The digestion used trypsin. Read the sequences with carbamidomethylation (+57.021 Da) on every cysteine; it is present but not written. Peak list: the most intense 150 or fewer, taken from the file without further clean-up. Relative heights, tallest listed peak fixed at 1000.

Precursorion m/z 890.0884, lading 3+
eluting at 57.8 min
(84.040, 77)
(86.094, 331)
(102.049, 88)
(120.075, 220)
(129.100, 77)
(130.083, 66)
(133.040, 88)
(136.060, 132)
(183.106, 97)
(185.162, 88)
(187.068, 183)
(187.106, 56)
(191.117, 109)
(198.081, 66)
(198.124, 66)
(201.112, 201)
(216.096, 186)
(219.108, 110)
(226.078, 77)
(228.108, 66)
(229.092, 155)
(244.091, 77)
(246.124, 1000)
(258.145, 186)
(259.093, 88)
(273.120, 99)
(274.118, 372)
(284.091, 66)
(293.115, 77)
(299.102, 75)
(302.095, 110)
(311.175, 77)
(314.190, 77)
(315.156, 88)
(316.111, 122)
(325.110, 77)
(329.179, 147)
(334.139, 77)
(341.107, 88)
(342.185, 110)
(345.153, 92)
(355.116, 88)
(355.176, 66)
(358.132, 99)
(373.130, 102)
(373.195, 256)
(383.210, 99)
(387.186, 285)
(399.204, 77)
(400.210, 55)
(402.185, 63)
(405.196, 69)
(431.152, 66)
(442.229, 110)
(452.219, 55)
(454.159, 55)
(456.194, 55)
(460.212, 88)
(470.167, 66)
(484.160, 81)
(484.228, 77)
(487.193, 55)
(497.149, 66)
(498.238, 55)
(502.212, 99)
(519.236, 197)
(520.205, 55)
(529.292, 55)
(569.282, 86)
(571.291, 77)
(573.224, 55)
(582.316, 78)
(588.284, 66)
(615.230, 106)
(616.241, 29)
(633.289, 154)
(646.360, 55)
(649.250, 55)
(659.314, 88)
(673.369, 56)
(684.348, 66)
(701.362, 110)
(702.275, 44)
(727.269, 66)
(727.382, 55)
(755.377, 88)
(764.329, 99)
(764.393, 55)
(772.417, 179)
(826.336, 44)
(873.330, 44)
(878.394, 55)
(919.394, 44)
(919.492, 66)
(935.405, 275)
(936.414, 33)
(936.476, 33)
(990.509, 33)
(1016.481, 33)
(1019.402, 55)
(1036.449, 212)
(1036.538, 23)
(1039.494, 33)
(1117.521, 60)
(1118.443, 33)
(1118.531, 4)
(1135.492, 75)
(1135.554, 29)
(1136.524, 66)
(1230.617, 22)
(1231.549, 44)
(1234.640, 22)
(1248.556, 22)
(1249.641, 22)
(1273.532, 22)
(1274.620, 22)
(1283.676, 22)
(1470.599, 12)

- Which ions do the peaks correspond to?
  {"246.124": "a2", "274.118": "b2", "86.094": "imm. L/I", "387.186": "y3-H2O", "935.405": "y8", "373.195": "b3", "1036.449": "y9", "519.236": "y4", "216.096": "internal SQ", "258.145": "y2-H2O", "772.417": "b7", "229.092": "internal NN", "633.289": "y5", "329.179": "internal SQL", "316.111": "internal GEE", "442.229": "b4-H2O", "701.362": "b6", "302.095": "internal DGE", "502.212": "y4-NH3", "273.120": "internal TGN", "764.329": "y6", "755.377": "b7-NH3", "460.212": "b4", "133.040": "a1", "259.093": "internal EE", "311.175": "internal SQL-H2O", "129.100": "y1-H2O", "244.091": "internal NE", "334.139": "internal FAD", "1135.492": "y10", "405.196": "y3", "588.284": "b5", "284.091": "internal DGE-H2O", "130.083": "y1-NH3", "355.176": "b3-H2O", "684.348": "b6-NH3", "919.492": "b8", "1117.521": "y10-H2O", "187.106": "internal VS", "673.369": "a6", "878.394": "y7", "1019.402": "y9-NH3", "1231.549": "y11-NH3", "936.414": "y8 13C", "1118.443": "y10-NH3", "990.509": "b9", "616.241": "y5-NH3", "1230.617": "y11-H2O", "1248.556": "y11", "1274.620": "b12-NH3", "1118.531": "y10-H2O 13C"}

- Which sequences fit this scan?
  1. CIVSQLAFADGEEIVTGNMNNEEK (confidence 99%)